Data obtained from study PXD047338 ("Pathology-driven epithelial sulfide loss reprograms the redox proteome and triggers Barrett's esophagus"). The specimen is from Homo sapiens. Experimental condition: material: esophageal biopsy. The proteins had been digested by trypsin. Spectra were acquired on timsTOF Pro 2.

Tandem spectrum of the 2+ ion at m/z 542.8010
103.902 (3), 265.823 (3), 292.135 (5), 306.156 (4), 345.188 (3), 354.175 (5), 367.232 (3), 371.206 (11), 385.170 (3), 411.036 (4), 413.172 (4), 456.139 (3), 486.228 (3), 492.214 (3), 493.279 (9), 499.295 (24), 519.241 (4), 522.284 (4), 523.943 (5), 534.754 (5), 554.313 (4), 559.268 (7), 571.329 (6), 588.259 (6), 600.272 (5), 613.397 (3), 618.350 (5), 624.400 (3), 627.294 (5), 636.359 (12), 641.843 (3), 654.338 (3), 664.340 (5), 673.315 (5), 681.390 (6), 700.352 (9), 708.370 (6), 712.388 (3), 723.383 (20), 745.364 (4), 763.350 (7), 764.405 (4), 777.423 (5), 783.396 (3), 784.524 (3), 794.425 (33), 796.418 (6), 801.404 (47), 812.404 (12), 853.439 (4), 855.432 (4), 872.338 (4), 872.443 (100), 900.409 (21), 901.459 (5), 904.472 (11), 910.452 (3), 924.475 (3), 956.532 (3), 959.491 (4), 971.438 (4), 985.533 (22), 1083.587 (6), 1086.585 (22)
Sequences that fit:
#1 VLATETVSHK: 0.99
Modifications: none
Molecular formula: C47H81N13O16
Calculated mass: 1083.5924 Da
Error: -4.6 ppm
Bonds covered: 6 of 9
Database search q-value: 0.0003
From protein: RNA ligase 1 (RLIG1, Q8N999)
Organism: Homo sapiens
Measured neutral mass: 1083.587 Da
Order not shown by the fragments: T6-V7, S8-K10
Fragment matches: y3 371.206; y5 571.329; y6 700.352; y7 801.404; y8 872.443; y9 985.533; y9++ 493.279; y3-NH3 354.175; y7-H2O 783.396; y8-NH3 855.432; b4-H2O 367.232